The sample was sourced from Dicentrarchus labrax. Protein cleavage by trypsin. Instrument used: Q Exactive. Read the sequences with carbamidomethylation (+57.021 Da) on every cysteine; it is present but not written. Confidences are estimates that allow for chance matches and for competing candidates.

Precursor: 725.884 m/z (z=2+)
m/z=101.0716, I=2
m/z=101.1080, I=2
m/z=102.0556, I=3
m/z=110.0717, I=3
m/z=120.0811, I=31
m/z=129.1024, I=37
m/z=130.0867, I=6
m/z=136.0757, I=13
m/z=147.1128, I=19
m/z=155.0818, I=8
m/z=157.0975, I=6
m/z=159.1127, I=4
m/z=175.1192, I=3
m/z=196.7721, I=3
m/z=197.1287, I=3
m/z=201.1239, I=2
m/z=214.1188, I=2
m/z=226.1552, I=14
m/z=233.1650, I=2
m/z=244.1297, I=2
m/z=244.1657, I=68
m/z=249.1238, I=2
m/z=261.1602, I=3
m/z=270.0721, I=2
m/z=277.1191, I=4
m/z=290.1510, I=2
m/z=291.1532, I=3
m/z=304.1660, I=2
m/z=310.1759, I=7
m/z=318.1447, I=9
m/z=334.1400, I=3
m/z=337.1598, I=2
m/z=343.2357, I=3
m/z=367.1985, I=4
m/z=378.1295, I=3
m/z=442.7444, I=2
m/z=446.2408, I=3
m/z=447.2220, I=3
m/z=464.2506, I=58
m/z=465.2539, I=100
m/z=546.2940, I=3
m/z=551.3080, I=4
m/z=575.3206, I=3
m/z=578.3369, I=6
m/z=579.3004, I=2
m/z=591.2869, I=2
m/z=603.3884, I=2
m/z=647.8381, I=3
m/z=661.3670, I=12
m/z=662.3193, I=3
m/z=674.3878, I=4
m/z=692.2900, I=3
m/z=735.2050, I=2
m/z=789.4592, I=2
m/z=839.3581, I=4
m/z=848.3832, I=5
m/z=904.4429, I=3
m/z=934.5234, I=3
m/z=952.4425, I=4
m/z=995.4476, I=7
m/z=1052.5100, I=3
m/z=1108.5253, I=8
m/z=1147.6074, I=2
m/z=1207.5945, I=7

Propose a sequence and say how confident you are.
GVFDDKGEFIVPK
Probability: 0.99

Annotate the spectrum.
mz,ion
147.1128,y1
244.1657,y2
343.2357,y3
603.3884,y5
789.4592,y7
1147.6074,y10
647.8381,y11(2+)
157.0975,b2
304.1660,b3
662.3193,b6
848.3832,b8
995.4476,b9
1108.5253,b10
1207.5945,b11
130.0867,y1-NH3
226.1552,y2-H2O
129.1024,a2
334.1400,internal-GEF
378.1295,internal-FDD
447.2220,internal-GEFI
101.1080,immonium K
102.0556,immonium E
120.0811,immonium F

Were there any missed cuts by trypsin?
Yes, 1: after K6.

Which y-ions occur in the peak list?
y1, y2, y3, y5, y7, y10 and y11.

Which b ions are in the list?
b2, b3, b6, b8, b9, b10 and b11.